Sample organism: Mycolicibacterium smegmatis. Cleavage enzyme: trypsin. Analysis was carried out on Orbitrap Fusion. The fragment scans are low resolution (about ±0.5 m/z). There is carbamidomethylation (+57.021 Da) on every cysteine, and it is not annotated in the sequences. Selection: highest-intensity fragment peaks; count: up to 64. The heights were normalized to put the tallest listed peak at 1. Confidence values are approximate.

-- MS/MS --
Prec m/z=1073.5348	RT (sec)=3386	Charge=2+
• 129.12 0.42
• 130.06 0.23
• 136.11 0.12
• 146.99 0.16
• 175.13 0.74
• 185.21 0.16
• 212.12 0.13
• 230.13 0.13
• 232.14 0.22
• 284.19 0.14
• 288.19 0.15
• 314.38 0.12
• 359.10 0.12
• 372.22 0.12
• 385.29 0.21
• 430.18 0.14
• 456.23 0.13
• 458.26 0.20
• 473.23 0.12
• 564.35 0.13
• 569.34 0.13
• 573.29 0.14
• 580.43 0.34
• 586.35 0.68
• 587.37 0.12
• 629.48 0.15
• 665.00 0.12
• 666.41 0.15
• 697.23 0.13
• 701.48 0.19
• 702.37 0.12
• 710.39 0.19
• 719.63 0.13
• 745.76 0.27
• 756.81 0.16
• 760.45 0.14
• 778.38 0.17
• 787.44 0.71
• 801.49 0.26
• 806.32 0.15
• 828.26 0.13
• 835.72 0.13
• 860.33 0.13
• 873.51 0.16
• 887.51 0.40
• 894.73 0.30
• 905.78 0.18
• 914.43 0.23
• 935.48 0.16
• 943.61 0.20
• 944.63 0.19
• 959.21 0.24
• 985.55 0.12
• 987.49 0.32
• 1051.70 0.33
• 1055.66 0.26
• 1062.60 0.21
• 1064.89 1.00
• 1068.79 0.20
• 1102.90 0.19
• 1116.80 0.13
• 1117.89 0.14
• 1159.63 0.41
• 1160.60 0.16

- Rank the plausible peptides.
  TKEVDEVADESLEDLAARR
Match confidence: confident, 99%

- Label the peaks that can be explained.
  1064.89 is precursor-H2O 2+; 175.13 is y1; 787.44 is y14 2+; 586.35 is y5; 1159.63 is y10; 580.43 is y10 2+; 987.49 is b9; 894.73 is y16 2+; 801.49 is b7; 959.21 is y17 2+; 385.29 is y3-NH3; 458.26 is b4; 943.61 is y8; 701.48 is y6; 1160.60 is y10 M+1; 573.29 is b5; 230.13 is b2; 569.34 is y5-NH3; 212.12 is b2-H2O; 702.37 is b6; 587.37 is y5 M+1; 359.10 is b3; 473.23 is y4

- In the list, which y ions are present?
  y1, y4, y5, y6, y8, y10, y14, y16 and y17.